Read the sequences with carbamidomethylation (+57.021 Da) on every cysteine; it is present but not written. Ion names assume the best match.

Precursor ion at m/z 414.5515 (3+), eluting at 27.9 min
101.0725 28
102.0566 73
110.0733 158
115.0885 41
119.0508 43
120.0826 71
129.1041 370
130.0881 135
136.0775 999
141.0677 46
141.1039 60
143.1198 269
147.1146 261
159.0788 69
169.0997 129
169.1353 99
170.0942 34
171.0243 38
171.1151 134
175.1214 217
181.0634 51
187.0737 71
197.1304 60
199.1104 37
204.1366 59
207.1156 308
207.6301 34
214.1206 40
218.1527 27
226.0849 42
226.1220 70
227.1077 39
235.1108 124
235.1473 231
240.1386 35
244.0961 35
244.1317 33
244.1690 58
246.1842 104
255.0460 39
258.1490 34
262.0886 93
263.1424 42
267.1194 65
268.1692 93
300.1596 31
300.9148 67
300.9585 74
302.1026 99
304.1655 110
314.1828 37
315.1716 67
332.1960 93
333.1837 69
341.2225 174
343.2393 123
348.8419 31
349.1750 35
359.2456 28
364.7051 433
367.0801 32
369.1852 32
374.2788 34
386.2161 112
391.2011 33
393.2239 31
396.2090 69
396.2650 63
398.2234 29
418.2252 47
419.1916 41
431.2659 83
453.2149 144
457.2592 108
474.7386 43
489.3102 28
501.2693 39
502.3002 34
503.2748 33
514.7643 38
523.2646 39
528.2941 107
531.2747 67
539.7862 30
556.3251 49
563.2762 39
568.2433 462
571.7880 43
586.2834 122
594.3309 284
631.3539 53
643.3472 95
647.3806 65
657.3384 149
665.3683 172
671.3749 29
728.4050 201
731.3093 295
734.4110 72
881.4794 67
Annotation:
129.1041 y1-H2O
147.1146 y1
130.0881 y1-NH3
246.1842 y2
734.4110 y7
120.0826 imm(F)
881.4794 y8
647.3806 y6
571.7880 y10(2+)
214.1206 b2
563.2762 y10-NH3(2+)
514.7643 y9(2+)
374.2788 y3
539.7862 y10-CH4SO(2+)
489.3102 y4
Match: VNM[+15.9949]FSSADKVK (probable)
PTMs: oxidation on M3 | Monoisotopic mass: 1240.6122 Da | Precursor error: +16.5 ppm | Bond coverage: 9 of 10 | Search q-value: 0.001 | From protein: Glycosyltransferase family 4 protein (RAK27_07430, A0AAW9JV64) | Measured neutral mass: 1240.633 Da | Residues the ladder does not order: S6-A7
Likely also present: RPGSMGPVAPNR, 3+, precursor 413.56. Ions: y1 175.1214, y3 386.2161, y4 457.2592, y5 556.3251, b6 586.2834

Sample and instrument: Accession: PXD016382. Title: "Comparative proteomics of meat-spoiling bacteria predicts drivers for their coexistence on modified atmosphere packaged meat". The sample: material: bacterial cells; medium: meat simulation medium; time: exponential growth phase. The peptides come from proteins digested with trypsin. Peptides were fragmented with HCD and the spectra were recorded on Q Exactive HF-X.